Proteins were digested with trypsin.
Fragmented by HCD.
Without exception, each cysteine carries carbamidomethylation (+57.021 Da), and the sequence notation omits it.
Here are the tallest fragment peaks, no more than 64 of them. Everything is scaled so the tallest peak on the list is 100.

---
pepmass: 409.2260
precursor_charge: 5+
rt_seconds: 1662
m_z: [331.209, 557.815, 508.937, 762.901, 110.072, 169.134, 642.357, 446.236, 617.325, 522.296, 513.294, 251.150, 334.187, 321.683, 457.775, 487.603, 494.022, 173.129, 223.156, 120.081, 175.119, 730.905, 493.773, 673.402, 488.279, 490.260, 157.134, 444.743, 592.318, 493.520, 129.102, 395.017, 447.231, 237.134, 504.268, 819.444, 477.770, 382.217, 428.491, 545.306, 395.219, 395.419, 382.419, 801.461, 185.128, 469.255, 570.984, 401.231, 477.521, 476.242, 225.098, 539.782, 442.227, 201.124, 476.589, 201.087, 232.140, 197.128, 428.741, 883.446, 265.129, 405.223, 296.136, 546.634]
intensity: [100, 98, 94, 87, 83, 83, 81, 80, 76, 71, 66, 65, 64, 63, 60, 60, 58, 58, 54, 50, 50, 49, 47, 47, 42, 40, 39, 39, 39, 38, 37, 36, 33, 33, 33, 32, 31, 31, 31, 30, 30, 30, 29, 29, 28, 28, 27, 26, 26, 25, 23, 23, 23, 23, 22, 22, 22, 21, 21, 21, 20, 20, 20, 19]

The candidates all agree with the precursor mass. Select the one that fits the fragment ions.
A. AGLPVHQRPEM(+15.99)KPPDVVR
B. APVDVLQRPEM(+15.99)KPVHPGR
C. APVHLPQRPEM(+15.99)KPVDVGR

Answer: C
For the b and y ions, the match counts are 3 for A, 4 for B and 14 for C.

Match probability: 0.99
Fragment ions: 175.119 (y1), 232.140 (y2), 331.209 (y3), 446.236 (y4), 545.306 (y5), 642.357 (y6), 321.683 (y6(2+)), 476.589 (y12(3+)), 762.901 (y13(2+)), 508.937 (y13(3+)), 819.444 (y14(2+)), 546.634 (y14(3+)), 592.318 (y15(3+)), 395.017 (y17(5+)), 405.223 (b4), 730.905 (y13-CH4SO(2+)), 334.187 (int PVH), 110.072 (H immonium), 395.219 (y17(5+) 13C), 395.419 (y17(5+) 13C2)